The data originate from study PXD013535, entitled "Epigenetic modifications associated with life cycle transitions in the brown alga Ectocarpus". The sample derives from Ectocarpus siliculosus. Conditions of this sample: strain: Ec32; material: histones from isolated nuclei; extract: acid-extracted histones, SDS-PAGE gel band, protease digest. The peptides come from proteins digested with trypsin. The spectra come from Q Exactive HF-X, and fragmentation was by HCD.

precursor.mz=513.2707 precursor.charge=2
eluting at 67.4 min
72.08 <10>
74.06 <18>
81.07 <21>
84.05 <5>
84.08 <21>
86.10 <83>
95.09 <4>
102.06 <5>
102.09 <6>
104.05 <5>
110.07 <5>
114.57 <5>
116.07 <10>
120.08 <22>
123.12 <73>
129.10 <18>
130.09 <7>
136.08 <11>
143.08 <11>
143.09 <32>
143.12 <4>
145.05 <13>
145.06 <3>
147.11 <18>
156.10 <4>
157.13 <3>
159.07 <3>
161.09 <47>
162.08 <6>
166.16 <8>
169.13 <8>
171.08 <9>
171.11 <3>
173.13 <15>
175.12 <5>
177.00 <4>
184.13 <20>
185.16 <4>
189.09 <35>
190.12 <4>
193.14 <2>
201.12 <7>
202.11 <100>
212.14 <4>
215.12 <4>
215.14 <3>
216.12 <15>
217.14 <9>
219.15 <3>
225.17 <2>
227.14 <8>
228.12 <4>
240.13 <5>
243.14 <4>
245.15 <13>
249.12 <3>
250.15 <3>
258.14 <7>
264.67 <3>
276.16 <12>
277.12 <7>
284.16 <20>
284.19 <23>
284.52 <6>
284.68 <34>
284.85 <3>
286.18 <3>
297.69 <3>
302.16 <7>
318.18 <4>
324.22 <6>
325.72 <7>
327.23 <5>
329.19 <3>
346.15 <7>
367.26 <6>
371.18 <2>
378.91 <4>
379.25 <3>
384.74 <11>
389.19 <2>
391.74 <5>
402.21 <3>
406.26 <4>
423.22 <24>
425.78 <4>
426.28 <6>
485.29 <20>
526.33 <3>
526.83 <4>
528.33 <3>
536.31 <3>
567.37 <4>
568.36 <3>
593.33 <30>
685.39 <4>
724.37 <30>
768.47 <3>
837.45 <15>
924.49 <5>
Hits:
* TSLMGIFEK, probability 99%
Modifications: none; Monoisotopic mass: 1024.5263 Da; Intensity explained: 40%; Bond coverage: 8 of 8; Protein's organism: Ectocarpus siliculosus
Matched peaks: [(147.11, "y(1)"), (276.16, "y(2)"), (423.22, "y(3)"), (536.31, "y(4)"), (593.33, "y(5)"), (724.37, "y(6)"), (837.45, "y(7)"), (924.49, "y(8)"), (189.09, "b(2)"), (129.10, "y(1)-H2O"), (130.09, "y(1)-NH3"), (258.14, "y(2)-H2O"), (171.08, "b(2)-H2O"), (284.16, "b(3)-H2O"), (74.06, "a(1)"), (161.09, "a(2)"), (302.16, "LMG internal"), (318.18, "GIF internal"), (389.19, "SLMG internal"), (84.05, "imm. E-H2O"), (84.08, "imm. K-NH3"), (86.10, "imm. L/I"), (102.06, "imm. E"), (104.05, "imm. M"), (120.08, "imm. F")]